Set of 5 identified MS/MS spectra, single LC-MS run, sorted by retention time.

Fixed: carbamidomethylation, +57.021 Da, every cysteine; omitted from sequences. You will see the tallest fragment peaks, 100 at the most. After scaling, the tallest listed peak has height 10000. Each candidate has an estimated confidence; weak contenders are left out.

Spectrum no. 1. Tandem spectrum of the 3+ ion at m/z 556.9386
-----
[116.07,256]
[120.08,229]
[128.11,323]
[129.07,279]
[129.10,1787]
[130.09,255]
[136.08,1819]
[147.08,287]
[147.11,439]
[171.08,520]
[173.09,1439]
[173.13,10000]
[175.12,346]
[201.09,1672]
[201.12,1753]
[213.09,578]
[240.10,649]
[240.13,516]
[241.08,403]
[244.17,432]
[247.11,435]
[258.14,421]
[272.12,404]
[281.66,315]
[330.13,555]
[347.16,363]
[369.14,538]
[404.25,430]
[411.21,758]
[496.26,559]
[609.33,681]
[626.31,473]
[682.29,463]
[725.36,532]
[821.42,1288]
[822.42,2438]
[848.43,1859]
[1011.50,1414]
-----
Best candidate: SIAEEQYSDLEKEK
Chance of being right: 0.90
Formula: C71H113N17O29
Matched intensity: 64%
Taxon: Mus musculus
Annotation:
| m/z | ion |
|---|---|
| 129.10 | y1-18 |
| 130.09 | y1-17 |
| 136.08 | Y immonium |
| 147.11 | y1 |
| 173.09 | AE-28 internal |
| 173.13 | a2 |
| 201.09 | AE internal |
| 201.12 | b2 |
| 244.17 | a3 |
| 258.14 | y2-18 |
| 330.13 | AEE internal |
| 404.25 | y3 |
| 848.43 | y7 |
| 1011.50 | y8 |

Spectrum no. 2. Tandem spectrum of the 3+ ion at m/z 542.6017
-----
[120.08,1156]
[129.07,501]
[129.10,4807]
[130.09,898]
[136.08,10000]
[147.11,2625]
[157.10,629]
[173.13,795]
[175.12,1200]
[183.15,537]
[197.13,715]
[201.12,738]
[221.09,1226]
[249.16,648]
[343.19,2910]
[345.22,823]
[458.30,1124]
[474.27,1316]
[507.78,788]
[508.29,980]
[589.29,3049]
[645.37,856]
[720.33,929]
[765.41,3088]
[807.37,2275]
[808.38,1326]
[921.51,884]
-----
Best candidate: VKGEEIYSMDEGIR
Chance of being right: 0.90
Formula: C69H112N18O25S
Matched intensity: 42%
Annotation:
| m/z | ion |
|---|---|
| 136.08 | Y immonium |
| 175.12 | y1 |
| 345.22 | y3 |
| 474.27 | y4 |
| 589.29 | y5 |
| 720.33 | y6 |
| 807.37 | y7 |

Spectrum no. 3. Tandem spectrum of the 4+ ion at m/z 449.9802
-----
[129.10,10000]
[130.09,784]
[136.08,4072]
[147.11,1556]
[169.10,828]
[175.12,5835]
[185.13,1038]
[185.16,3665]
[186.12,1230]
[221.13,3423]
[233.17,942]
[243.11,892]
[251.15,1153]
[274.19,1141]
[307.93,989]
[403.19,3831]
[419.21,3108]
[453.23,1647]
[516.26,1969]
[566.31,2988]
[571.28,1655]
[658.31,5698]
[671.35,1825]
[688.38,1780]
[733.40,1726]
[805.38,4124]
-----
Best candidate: KDKYMNVLFSCHVR
Chance of being right: 0.90
Formula: C79H125N23O21S2
Matched intensity: 39%
Taxon: Mus musculus
Annotation:
| m/z | ion |
|---|---|
| 136.08 | Y immonium |
| 175.12 | y1 |
| 274.19 | y2 |
| 403.19 | y6^2 |
| 571.28 | y4 |
| 658.31 | y5 |
| 805.38 | y6 |

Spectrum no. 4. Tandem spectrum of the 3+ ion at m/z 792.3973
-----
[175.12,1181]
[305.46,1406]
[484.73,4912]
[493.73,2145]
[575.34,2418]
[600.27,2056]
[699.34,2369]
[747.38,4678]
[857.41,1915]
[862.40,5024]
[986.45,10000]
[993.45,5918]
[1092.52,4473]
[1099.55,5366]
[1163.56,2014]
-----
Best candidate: RNDDVVASELLAVMDGDWTLR
Chance of being right: 0.99
Formula: C101H163N29O35S
Matched intensity: 97%
Taxon: Mus musculus
Annotation:
| m/z | ion |
|---|---|
| 175.12 | y1 |
| 484.73 | b9-18^2 |
| 493.73 | b9^2 |
| 575.34 | y4 |
| 600.27 | b5 |
| 699.34 | b6 |
| 747.38 | y6 |
| 857.41 | b8 |
| 862.40 | y7 |
| 986.45 | b9 |
| 993.45 | y8 |
| 1092.52 | y9 |
| 1099.55 | b10 |
| 1163.56 | y10 |

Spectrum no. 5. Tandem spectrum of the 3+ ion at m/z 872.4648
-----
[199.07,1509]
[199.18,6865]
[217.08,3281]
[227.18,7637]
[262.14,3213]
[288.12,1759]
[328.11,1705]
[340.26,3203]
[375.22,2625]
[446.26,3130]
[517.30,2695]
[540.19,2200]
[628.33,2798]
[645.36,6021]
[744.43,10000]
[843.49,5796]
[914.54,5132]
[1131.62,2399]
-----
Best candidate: ILLLDEATSALDTESEAVVQAALDK
Chance of being right: 0.90
Formula: C113H191N27O43
Matched intensity: 83%
Annotation:
| m/z | ion |
|---|---|
| 199.07 | DT-18 internal |
| 199.18 | a2 |
| 217.08 | DT internal |
| 227.18 | b2 |
| 262.14 | y2 |
| 288.12 | SEA internal |
| 340.26 | b3 |
| 375.22 | y3 |
| 446.26 | y4 |
| 517.30 | y5 |
| 628.33 | y6-17 |
| 645.36 | y6 |
| 744.43 | y7 |
| 914.54 | y9 |

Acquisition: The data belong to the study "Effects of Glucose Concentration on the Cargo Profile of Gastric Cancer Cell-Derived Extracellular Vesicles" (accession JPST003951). The sample was sourced from Mus musculus. Sample details: strain: GAN-KP gastric cancer cells; material: extracellular vesicles from conditioned medium. Proteolysis was carried out with trypsin. Mass spectrometer: Q Exactive.